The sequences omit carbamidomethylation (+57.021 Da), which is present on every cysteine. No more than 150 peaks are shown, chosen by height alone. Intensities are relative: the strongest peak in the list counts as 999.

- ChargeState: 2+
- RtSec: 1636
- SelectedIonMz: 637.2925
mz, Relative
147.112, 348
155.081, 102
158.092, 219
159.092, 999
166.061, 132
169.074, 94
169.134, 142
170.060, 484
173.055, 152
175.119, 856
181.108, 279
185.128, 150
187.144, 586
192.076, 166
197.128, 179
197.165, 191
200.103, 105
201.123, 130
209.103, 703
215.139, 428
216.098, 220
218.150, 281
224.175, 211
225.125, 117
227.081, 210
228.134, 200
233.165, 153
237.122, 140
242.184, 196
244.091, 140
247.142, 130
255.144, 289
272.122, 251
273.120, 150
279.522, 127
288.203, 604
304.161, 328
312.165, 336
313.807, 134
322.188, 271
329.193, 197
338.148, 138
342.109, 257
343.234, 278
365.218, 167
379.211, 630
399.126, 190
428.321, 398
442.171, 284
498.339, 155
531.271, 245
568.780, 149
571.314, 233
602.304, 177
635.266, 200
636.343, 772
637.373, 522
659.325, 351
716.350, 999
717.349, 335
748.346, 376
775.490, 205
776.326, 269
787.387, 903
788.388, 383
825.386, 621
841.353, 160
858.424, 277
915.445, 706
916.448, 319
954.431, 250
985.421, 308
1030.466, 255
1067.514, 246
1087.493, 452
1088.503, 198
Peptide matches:
- WGDGAAGGAAMGPR: 99%
Modified residues: none
Formula: C53H80N18O17S
Theoretical neutral mass: 1272.5670 Da
Precursor mass error: +2.7 ppm
Organism: Madurella mycetomatis
Measured neutral mass: 1272.570 Da
Order not fixed by the main ion series: A10-M11, G12-P13
Fragment annotation: y1-NH3 158.092; Imm-W 159.092; y1 175.119; internal GAA 200.103; internal DGA 244.091; y2-NH3 255.144; y3-NH3 312.165; y3 329.193; y5 531.271; y6 602.304; y7 659.325; y8 716.350; y8 13C 717.349; y9 787.387; y9 13C 788.388; y10 858.424; y11 915.445; y11 13C 916.448; y12 1030.466; y13 1087.493; y13 13C 1088.503

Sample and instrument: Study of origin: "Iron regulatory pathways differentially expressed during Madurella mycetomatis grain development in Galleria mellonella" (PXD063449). Sampled organism(s): Madurella mycetomatis. Recorded for this sample: strain: MM55; material: mycelia; treatment: iron limitation; time: 7 days; medium: iron-deplete yeast nitrogen base with glucose and glutamine, pH 6.5; extract: SDS lysate, FASP tryptic digest. The digestion used trypsin. The mass spectrometer used was Q Exactive, with HCD as the fragmentation method.